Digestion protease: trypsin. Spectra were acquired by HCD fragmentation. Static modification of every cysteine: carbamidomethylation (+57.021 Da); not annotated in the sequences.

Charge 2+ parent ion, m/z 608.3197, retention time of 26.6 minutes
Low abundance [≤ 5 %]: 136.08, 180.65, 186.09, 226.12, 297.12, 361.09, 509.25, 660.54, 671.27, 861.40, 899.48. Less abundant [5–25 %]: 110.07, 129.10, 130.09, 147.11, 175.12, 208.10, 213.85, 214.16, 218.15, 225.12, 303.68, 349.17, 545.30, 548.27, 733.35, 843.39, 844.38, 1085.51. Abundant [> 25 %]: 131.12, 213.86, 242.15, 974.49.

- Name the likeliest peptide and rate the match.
  LQIQGQTNDAK (prob. 99%)

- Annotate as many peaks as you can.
  129.10: y1-H2O, 130.09: y1-NH3, 147.11: y1, 186.09: int(QG), 214.16: a2, 218.15: y2, 225.12: b2-NH3, 242.15: b2, 548.27: y5, 733.35: y7, 843.39: y8-H2O, 844.38: y8-NH3, 861.40: y8, 974.49: y9, 1085.51: y10-NH3

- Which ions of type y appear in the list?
  y1, y2, y5, y7, y8 and y9.

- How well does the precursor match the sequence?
  m/z (calc) = 608.3200; error = -0.5 ppm.